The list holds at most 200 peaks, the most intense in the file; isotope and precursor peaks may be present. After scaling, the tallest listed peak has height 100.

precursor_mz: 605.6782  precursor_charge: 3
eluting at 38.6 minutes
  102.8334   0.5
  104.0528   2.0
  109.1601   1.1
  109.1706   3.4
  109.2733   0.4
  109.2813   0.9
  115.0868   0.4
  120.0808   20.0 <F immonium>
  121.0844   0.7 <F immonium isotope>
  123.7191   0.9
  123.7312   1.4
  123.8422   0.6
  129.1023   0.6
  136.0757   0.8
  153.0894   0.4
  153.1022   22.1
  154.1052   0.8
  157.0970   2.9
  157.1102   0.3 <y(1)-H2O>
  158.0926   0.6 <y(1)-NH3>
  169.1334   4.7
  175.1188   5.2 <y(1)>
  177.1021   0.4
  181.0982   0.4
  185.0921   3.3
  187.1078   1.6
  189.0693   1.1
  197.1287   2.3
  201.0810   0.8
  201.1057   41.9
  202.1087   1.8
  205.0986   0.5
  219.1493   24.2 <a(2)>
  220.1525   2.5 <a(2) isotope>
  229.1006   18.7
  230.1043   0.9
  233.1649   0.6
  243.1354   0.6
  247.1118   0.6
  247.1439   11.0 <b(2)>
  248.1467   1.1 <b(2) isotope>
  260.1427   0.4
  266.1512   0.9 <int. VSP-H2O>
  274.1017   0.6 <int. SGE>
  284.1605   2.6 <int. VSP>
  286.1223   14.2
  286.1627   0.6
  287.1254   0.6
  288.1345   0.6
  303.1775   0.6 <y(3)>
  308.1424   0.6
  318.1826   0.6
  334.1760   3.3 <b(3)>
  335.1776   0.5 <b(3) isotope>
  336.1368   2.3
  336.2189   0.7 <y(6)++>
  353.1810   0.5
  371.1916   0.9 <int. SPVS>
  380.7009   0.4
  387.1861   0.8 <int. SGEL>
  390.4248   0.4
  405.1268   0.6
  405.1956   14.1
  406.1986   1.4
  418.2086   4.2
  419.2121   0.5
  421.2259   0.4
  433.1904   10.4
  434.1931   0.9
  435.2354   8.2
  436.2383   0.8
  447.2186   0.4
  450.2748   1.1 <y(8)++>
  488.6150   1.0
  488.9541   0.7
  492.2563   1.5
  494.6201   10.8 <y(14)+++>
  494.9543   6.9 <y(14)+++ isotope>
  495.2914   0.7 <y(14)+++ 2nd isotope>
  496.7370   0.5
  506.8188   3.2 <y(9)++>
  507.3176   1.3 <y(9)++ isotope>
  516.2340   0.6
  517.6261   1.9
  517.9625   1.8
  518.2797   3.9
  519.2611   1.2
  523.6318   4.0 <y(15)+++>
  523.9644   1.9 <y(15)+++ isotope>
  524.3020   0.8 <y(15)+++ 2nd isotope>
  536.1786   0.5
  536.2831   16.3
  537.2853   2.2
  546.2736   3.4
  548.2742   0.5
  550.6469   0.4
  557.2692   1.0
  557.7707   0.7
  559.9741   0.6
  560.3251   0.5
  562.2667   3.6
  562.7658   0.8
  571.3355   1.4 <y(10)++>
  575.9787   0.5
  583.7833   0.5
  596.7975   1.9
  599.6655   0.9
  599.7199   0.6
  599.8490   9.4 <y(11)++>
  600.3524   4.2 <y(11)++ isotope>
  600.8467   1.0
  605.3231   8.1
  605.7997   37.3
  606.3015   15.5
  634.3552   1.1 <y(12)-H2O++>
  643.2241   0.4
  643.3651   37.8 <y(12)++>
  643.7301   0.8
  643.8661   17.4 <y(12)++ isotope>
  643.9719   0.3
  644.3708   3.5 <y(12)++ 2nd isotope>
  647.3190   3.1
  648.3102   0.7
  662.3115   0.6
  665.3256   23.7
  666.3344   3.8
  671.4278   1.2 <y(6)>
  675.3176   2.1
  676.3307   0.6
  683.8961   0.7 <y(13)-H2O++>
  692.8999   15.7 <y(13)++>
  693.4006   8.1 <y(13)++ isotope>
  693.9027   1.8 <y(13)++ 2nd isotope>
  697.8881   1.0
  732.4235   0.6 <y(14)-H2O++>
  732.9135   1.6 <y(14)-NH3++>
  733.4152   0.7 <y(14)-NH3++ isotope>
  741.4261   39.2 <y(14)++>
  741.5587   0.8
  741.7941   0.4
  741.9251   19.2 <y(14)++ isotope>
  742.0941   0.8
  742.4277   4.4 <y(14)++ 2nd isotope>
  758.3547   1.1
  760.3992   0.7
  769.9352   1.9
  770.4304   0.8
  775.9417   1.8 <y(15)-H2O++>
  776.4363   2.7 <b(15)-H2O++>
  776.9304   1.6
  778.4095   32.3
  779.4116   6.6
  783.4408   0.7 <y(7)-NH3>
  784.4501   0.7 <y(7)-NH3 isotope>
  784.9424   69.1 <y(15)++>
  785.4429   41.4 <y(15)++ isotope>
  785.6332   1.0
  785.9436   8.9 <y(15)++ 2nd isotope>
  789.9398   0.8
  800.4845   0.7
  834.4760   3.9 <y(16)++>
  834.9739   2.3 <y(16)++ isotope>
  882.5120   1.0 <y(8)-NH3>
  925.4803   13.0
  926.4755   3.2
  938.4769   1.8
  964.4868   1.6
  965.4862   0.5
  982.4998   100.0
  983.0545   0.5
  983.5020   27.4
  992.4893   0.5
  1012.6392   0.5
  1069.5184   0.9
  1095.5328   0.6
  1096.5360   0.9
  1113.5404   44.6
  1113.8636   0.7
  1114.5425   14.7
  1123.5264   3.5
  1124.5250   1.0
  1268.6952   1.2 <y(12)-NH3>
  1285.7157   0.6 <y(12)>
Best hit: FVSPVSGELVEIVRGAR, 99%
Modified residues: none | Formula: C81H135N23O24 | Theoretical neutral mass: 1814.0050 Da | Matched intensity: 41% | Bond coverage: 12 of 16 | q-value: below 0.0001 | Organism: Cellulophaga lytica

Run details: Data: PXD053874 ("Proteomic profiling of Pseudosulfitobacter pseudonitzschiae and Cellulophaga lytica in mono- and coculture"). The study covers Cellulophaga lytica and Pseudosulfitobacter pseudonitzschiae. The sample: material: cells from agar colonies; medium: RMAR agar (1.2% agar). Protein digestion was performed with trypsin. The instrument was Orbitrap Exploris 480, and the fragmentation method was HCD.